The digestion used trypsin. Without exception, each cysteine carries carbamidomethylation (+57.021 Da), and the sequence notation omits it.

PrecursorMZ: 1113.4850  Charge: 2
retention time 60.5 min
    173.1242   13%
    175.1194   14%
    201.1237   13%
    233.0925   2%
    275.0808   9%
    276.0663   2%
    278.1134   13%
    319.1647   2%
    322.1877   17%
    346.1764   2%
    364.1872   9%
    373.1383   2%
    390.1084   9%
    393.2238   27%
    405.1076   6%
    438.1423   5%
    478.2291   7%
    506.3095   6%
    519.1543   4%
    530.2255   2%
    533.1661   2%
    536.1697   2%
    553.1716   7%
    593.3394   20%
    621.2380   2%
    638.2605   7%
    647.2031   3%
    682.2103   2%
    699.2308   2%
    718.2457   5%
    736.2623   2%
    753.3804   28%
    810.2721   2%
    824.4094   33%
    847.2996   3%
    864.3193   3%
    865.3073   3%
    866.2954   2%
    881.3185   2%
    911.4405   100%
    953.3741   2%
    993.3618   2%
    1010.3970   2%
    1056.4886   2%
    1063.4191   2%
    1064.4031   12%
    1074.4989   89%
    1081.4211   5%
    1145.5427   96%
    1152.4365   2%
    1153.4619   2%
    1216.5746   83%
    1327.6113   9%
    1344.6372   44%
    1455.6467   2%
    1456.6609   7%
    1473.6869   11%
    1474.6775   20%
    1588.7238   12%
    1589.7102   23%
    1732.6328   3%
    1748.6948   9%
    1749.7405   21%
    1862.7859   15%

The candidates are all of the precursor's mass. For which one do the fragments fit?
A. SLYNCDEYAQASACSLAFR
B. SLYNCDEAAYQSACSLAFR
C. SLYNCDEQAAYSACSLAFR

(C)
Totals of matched b and y ions: 16 for A, 17 for B and 21 for C.

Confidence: near certain
Annotation:
175.12,y1
322.19,y2
393.22,y3
506.31,y4
593.34,y5
753.38,y6
824.41,y7
911.44,y8
1074.50,y9
1145.54,y10
1216.57,y11
1344.64,y12
1473.69,y13
1588.72,y14
1862.79,y16
201.12,b2
364.19,b3
478.23,b4
638.26,b5
1010.40,b8
1081.42,b9
1056.49,y9-H2O
1327.61,y12-NH3
1456.66,y13-NH3
346.18,b3-H2O
621.24,b5-NH3
736.26,b6-NH3
864.32,b7-H2O
865.31,b7-NH3
993.36,b8-NH3
1063.42,b9-H2O
1064.40,b9-NH3
275.08,NC internal
276.07,CD internal
278.11,YN internal
373.14,DEQ internal
390.11,NCD internal
405.11,CDE internal
438.14,YNC internal
519.15,NCDE internal
533.17,CDEQ internal
553.17,YNCD internal
1474.68,y13 isotope